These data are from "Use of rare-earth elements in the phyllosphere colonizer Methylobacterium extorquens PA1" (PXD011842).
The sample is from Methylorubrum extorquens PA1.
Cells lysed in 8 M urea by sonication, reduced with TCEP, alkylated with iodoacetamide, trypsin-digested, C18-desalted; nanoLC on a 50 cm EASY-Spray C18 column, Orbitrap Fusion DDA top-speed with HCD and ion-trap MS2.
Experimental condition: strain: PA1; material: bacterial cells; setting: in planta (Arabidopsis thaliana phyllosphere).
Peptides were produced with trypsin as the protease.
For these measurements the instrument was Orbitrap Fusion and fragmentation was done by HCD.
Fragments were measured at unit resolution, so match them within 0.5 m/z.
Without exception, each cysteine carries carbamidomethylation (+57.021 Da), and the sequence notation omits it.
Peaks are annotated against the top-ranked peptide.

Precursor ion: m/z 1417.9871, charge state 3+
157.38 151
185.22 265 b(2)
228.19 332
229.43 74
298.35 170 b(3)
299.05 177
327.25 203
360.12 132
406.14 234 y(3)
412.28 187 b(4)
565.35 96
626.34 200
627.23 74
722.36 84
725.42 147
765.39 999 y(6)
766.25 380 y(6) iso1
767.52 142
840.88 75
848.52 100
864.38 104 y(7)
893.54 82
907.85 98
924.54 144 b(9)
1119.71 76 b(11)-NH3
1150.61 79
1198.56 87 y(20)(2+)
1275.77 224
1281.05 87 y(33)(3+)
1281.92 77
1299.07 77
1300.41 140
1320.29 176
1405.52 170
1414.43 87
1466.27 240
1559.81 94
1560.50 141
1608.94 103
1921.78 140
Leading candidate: LAINPDNGEIVWGFQTTPHDGWDYDGVNEFVPFDMQK
Estimated probability: 0.90
PTMs: none
Elemental formula: C194H271N47O60S
Calculated mass: 4250.9320 Da
Precursor mass error: +1.8 ppm
Cleavages seen: 8 of 36
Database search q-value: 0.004